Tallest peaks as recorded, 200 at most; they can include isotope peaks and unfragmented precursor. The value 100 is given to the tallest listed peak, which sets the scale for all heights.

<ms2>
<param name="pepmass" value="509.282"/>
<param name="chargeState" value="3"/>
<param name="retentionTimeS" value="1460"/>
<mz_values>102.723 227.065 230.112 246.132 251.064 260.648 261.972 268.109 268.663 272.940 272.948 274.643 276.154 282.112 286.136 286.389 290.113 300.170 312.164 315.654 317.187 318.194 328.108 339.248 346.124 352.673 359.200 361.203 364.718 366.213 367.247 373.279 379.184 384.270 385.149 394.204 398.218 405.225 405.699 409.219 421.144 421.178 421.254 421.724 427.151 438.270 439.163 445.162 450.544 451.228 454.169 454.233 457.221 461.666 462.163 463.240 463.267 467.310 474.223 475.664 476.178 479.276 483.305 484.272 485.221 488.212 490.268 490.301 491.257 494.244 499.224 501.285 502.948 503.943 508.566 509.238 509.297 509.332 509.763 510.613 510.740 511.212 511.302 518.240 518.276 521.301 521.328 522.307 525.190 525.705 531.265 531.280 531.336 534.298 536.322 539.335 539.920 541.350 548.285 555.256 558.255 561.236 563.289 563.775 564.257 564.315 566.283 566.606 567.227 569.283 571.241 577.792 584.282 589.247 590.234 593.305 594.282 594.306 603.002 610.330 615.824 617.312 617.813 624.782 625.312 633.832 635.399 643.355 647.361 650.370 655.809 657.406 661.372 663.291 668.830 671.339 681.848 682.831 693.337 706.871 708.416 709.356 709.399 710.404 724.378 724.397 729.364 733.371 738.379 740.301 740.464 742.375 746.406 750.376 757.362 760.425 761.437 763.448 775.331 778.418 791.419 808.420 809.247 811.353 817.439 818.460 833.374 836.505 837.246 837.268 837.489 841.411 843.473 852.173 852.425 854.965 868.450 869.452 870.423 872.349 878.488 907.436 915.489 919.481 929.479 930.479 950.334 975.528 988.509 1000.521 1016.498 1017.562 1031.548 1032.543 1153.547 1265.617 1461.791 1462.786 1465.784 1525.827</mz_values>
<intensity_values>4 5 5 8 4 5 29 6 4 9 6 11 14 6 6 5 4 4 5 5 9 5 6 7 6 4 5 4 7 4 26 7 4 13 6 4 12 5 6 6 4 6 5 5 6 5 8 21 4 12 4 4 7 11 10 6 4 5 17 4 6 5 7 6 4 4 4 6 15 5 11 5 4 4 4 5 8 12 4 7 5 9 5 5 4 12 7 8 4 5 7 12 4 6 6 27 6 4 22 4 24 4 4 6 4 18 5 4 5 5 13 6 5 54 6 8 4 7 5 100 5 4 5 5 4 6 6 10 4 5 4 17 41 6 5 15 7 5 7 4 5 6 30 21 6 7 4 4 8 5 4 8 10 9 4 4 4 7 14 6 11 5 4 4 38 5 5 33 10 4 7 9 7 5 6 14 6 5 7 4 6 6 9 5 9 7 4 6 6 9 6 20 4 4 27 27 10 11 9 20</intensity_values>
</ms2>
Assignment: RPLQDVC[Carbamidomethyl]FHLLK
Estimated confidence: very strong
PTMs: carbamidomethylation on C7
Formula: C69H112N20O17S
Intensity explained: 22%
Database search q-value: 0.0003
From protein: Nuclear pore complex protein Nup98-Nup96 (Nup98, Q6PFD9)
Protein's organism: Mus musculus
Peak annotations: a3 at 339.248; b3 at 367.247; y3 at 373.279; int(FHL) at 398.218; y6++ at 409.219; int(C[Carbamidomethyl]FH) at 445.162; int(PLQD) at 454.233; int(FHLL) at 511.302; b5-NH3 at 593.305; b5 at 610.330; b10-NH3++ at 625.312; b10++ at 633.832; y5 at 657.406; b11-NH3++ at 681.848; b6 at 709.399; b6 M+1 at 710.404; y6 at 817.439; a8 at 988.509; b8 at 1016.498; y8 at 1031.548; y8 M+1 at 1032.543; b9 at 1153.547; precursor at 1525.827

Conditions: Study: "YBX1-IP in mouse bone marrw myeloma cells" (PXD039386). Species sampled: Mus musculus. Sample conditions: material: bone marrow myeloma cells; treatment: immunoprecipitation with anti-YBX1 antibody; extract: YBX1 immunoprecipitate, in-gel trypsin digest. Digest: trypsin. Spectra were acquired by CID fragmentation; the instrument was Q Exactive HF.